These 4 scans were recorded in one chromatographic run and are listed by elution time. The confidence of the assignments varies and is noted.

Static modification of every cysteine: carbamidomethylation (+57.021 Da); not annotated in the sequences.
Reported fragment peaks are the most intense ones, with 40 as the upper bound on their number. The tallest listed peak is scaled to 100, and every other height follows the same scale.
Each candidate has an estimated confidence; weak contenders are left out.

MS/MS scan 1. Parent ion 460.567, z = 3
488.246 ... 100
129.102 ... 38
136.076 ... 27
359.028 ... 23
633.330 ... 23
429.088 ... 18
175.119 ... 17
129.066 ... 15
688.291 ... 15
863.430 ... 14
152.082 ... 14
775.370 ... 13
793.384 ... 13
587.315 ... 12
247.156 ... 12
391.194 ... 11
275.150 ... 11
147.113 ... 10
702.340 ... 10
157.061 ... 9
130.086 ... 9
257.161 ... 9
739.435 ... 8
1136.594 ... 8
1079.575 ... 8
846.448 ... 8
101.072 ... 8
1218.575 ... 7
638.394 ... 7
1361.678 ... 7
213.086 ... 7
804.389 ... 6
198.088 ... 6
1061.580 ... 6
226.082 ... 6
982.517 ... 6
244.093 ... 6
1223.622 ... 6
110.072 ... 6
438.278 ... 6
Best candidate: [Acetyl]-HIQKEDVPSER
ID confidence: 55%
Alternative assignments: HIQK[Acetyl]EDVPSER (30%)
Localization is not certain.
Neutral mass: 1378.679 Da
Assigned peaks for the leading candidate:
488.246: y4
175.119: y1
152.082: a1
775.370: b6-H2O
793.384: b6
587.315: y5
391.194: y3
275.150: b2-H2O
702.340: y6
101.072: imm Q
110.072: imm H

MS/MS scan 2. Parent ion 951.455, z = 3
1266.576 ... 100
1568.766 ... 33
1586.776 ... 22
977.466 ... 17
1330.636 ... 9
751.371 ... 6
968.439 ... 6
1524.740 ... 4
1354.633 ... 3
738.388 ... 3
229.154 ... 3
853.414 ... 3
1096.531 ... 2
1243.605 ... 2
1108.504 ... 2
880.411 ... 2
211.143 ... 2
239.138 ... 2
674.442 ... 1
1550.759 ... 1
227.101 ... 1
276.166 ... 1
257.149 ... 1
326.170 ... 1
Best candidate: SAMPEGYVQERTIFFKDDGNYKTR
ID confidence: 90%
Monoisotopic mass: 2851.3599 Da
Intensity explained: 8%
Cleavages seen: 6 of 23
Neutral mass: 2851.343 Da
Assigned peaks:
968.439: y8
738.388: y6
853.414: y7
1096.531: y9
1243.605: y10
276.166: y2

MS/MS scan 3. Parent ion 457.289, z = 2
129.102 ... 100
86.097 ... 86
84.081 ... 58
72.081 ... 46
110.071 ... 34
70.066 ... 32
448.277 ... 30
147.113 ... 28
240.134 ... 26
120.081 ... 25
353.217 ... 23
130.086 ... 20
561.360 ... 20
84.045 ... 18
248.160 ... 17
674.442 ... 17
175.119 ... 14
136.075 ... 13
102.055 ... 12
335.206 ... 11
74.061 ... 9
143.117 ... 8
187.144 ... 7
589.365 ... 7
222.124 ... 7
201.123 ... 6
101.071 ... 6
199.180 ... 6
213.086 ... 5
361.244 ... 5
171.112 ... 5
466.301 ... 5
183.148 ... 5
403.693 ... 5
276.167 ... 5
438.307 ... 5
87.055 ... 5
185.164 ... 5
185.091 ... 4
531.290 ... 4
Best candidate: [Gln->pyro-Glu]-QLKLSITK
ID confidence: 55%
Alternative assignments: [Gln->pyro-Glu]-QKLLSITK (35%)
The peaks leave doubt about the order of one residue pair.
Neutral mass: 912.563 Da
Assigned peaks for the leading candidate:
129.102: y1-H2O
86.097: imm L/I
84.081: imm K-NH3
448.277: y4
147.113: y1
353.217: b3
130.086: y1-NH3
561.360: y5
84.045: a1
248.160: y2
335.206: b3-H2O
74.061: imm T
101.071: imm Q
361.244: y3
466.301: b4
438.307: a4

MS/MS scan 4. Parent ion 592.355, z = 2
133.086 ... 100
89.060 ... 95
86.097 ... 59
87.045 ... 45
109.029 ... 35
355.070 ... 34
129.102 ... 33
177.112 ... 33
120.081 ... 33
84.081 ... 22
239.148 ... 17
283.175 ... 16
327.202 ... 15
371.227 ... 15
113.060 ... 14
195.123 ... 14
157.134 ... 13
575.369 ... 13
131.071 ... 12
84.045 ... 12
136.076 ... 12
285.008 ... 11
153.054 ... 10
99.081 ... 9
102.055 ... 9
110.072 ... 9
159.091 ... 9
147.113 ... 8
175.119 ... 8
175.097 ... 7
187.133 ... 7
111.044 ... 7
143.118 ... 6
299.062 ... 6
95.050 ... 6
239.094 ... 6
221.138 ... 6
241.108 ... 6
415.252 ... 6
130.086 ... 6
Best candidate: no peptide assigned
Neutral mass: 1182.695 Da

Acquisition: The sample under study is from Homo sapiens. The proteins were cleaved with trypsin. The peptide ions were fragmented by HCD; the mass spectrometer was Q Exactive.